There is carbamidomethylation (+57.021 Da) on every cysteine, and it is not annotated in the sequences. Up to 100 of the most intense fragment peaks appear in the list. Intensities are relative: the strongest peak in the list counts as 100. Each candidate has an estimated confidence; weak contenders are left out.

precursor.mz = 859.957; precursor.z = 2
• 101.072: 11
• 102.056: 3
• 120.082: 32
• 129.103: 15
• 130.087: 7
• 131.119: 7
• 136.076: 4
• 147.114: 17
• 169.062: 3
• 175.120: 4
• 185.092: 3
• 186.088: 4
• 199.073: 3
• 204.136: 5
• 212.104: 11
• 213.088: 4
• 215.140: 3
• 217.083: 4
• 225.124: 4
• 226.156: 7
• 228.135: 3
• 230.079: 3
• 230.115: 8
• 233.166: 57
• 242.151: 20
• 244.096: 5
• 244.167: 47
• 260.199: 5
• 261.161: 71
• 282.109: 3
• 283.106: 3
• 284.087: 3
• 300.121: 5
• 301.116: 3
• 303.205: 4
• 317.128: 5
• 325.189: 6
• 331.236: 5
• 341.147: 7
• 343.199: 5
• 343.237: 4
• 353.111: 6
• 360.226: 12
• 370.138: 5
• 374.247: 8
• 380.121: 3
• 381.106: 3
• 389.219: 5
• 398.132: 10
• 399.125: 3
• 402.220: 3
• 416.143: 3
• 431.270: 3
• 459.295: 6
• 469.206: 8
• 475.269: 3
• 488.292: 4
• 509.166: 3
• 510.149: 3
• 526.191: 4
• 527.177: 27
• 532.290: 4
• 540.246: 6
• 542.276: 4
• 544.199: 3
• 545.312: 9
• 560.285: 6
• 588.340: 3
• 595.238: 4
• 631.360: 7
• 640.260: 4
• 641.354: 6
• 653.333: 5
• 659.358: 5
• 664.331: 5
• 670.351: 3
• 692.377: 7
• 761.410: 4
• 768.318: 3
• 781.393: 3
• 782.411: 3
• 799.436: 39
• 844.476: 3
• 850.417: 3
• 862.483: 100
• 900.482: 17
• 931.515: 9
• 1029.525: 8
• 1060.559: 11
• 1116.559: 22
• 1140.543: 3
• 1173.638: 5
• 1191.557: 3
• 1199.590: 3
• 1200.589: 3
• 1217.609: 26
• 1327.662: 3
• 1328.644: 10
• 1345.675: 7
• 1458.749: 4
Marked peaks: 147.11 = y1; 260.20 = y2; 331.24 = y3; 459.30 = y4; 588.34 = y5; 799.44 = y7; 900.48 = y8; 1029.53 = y9; 1116.56 = y10; 1217.61 = y11; 1345.68 = y12; 1458.75 = y13; 261.16 = b2; 374.25 = b3; 129.10 = y1-H2O; 130.09 = y1-NH3; 782.41 = y7-NH3; 1199.59 = y11-H2O; 1200.59 = y11-NH3; 1327.66 = y12-H2O; 1328.64 = y12-NH3; 664.33 = y12-H2O++; 233.17 = a2; 325.19 = IQT-H2O internal; 341.15 = PNE internal; 343.20 = IQT internal; 389.22 = FIQ internal; 469.21 = PNEQ internal; 540.25 = PNEQA internal; 653.33 = PNEQAL internal; 101.07 = Q immonium; 102.06 = E immonium; 120.08 = F immonium
Best hit: LFIQTSETPNEQALK
Probability correct: 99%
Mods: none; Share of listed intensity explained: 47%; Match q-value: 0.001; Protein: Scaffold protein Nfu/NifU N-terminal domain-containing protein (CAALFM_CR07670WA, Q59N44); Species: Candida albicans; Neutral mass: 1717.899 Da; Order not shown by the fragments: L1-F2, P9-N10

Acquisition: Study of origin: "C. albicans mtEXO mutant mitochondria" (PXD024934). Species of origin: Candida albicans. Experimental condition: material: isolated mitochondria; extract: FASP trypsin digest. The digestion used trypsin. The instrument in this experiment was LTQ Orbitrap Elite; ions were fragmented by HCD.